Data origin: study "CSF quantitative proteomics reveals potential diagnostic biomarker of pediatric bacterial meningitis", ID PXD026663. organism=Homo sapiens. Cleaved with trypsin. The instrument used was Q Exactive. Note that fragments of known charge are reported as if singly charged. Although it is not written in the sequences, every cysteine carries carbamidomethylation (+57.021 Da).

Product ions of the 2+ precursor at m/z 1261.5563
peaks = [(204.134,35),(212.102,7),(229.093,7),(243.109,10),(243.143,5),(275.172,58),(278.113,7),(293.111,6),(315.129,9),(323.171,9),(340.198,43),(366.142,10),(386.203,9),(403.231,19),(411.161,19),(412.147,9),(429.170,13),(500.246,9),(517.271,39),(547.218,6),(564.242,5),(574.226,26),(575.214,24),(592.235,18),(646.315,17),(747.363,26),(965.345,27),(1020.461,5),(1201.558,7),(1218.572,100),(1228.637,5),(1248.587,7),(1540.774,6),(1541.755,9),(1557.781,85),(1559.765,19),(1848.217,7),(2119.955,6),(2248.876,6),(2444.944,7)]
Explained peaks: 204.13 (y2); 275.17 (y3); 403.23 (y4); 517.27 (y5); 646.32 (y6); 747.36 (y7); 1218.57 (y11); 315.13 (b3); 429.17 (b4); 592.24 (b5); 965.35 (b8); 386.20 (y4-NH3); 500.25 (y5-NH3); 1201.56 (y11-NH3); 411.16 (b4-H2O); 412.15 (b4-NH3); 574.23 (b5-H2O); 575.21 (b5-NH3); 564.24 (a5); 212.10 (PN internal); 229.09 (NN internal); 243.11 (NQ internal); 243.14 (NK internal); 278.11 (NY internal); 293.11 (YE internal); 340.20 (PNK internal)
Best candidate: EANNYEEDPNKPTSWTENQAGK (prob. 99%)
Chemical formula: C106H156N30O42; Calculated mass: 2521.0993 Da; Precursor error: -0.5 ppm; Intensity explained: 75%; Protein's organism: Homo sapiens; Observed mass: 2521.098 Da; Stretches of unproven order: E1-N3, E6-D8, P9-K11, P12-W15, G21-K22